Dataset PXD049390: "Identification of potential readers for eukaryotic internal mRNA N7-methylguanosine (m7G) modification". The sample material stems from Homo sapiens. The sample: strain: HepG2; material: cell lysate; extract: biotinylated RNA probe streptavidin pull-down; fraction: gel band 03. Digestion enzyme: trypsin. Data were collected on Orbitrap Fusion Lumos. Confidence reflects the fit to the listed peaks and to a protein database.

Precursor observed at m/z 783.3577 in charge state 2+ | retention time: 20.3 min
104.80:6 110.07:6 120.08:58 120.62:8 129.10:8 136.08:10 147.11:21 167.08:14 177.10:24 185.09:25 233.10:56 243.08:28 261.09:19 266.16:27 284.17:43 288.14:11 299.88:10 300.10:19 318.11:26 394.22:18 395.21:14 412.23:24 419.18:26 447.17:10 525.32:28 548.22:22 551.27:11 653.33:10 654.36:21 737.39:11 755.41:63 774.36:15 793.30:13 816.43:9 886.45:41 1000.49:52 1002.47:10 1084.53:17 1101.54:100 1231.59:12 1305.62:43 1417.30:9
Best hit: EMGFTNMTEIQHK
Confidence: high
Close rivals: none in contention
PTMs: none; Elemental formula: C66H104N18O22S2; Calculated monoisotopic mass: 1564.7014 Da; Precursor error: -0.4 ppm; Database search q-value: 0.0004; From protein: ATP-dependent RNA helicase DDX18 (DDX18, Q9NVP1); Organism: Homo sapiens; Observed mass: 1564.701 Da; Residues whose order the peaks leave open: E1-M2
Fragment ions: 110.07 = imm. H, 120.08 = imm. F, 129.10 = y1-H2O, 147.11 = y1, 233.10 = a2, 243.08 = b2-H2O, 261.09 = b2, 266.16 = y2-H2O, 284.17 = y2, 300.10 = b3-H2O, 318.11 = b3, 394.22 = y3-H2O, 395.21 = y3-NH3, 412.23 = y3, 447.17 = b4-H2O, 525.32 = y4, 548.22 = b5-H2O, 551.27 = y9 2+, 653.33 = y11 2+, 654.36 = y5, 737.39 = y6-H2O, 755.41 = y6, 774.36 = p-H2O 2+, 793.30 = b7-H2O, 886.45 = y7, 1000.49 = y8, 1101.54 = y9, 1231.59 = y10-NH3, 1305.62 = y11